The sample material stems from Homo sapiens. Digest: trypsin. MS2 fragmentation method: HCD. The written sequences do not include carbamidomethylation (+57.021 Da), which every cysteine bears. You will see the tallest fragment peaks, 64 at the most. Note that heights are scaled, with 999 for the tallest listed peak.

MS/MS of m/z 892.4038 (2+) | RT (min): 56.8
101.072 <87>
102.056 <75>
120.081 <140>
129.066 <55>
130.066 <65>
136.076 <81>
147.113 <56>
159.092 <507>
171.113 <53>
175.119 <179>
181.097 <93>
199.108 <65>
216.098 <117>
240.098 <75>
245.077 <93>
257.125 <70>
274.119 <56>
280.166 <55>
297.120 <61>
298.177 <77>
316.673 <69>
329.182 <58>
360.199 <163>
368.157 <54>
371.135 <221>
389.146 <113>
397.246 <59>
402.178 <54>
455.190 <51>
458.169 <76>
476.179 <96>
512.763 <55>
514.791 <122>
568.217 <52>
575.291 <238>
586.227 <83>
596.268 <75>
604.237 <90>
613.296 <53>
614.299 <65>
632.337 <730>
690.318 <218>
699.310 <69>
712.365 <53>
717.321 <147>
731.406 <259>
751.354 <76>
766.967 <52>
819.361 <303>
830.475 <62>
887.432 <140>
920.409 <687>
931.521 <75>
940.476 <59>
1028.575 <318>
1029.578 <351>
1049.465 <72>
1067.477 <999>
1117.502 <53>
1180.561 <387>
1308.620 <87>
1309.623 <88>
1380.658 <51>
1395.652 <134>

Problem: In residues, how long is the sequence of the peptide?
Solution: The peptide is 15 residues long.

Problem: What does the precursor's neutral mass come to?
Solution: Neutral mass: 1782.793 Da; formula: (m/z − 1.00728) × 2.

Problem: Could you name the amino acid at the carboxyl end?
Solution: Arginine, R.

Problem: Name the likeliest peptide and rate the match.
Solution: DSWSQLFTEDSQGQR
Confidence: 99%

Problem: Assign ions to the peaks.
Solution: 101.072 (immonium Q) | 102.056 (immonium E) | 120.081 (immonium F) | 159.092 (immonium W) | 175.119 (y1) | 216.098 (SQ internal) | 245.077 (ED internal) | 274.119 (SW internal) | 329.182 (SQL internal) | 360.199 (y3) | 371.135 (b3-H2O) | 389.146 (b3) | 402.178 (WSQ internal) | 458.169 (b4-H2O) | 476.179 (b4) | 575.291 (y5) | 586.227 (b5-H2O) | 604.237 (b5) | 690.318 (y6) | 699.310 (b6-H2O) | 717.321 (b6) | 819.361 (y7) | 920.409 (y8) | 1049.465 (y9-H2O) | 1067.477 (y9) | 1180.561 (y10) | 1308.620 (y11) | 1309.623 (y11 isotope) | 1395.652 (y12)

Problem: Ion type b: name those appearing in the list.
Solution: b3, b4, b5 and b6.

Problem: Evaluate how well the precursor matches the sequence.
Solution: The calculated m/z is 892.3977, so the error is +6.8 ppm.